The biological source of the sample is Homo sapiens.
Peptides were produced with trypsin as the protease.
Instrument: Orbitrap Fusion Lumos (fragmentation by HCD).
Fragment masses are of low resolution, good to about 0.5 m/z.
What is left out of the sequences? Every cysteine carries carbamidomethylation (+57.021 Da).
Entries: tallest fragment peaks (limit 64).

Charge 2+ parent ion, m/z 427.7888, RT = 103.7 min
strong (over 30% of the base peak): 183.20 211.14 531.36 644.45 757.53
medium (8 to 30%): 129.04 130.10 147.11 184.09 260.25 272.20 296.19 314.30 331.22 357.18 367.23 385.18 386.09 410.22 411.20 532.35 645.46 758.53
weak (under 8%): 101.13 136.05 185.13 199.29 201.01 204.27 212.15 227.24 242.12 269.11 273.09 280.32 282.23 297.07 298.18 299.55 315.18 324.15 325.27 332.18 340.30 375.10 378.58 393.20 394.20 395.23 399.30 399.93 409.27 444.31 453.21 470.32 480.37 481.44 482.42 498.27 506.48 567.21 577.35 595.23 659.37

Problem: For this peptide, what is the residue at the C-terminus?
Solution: Lysine, symbol K.

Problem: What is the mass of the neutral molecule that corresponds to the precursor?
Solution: Computed: 853.563 Da. Method: (m/z − 1.00728) × 2.

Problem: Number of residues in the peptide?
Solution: The peptide is 8 residues long.

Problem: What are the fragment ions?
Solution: {"y1": 147.11, "y2": 260.25, "y3": 331.22, "y4": 444.31, "y5": 531.36, "y6": 644.45, "y7": 757.53, "b2": 211.14, "b3": 324.15, "b4": 411.20, "y1-H2O": 129.04, "b4-H2O": 393.20, "b6-H2O": 577.35, "a2": 183.20, "a3": 296.19, "b4-H2O+i": 394.20, "y5+i": 532.35, "y6+i": 645.46}

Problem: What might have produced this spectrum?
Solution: PLISIALK (99%)

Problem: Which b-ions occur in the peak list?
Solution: b2, b3 and b4.

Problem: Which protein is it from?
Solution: Phosphoglucomutase-1 (PGM1, P36871), residues 538 to 545.

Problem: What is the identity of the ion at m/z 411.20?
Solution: Peak at m/z 411.20, assigned b4: the first 4 residues (PLIS), charge 1+.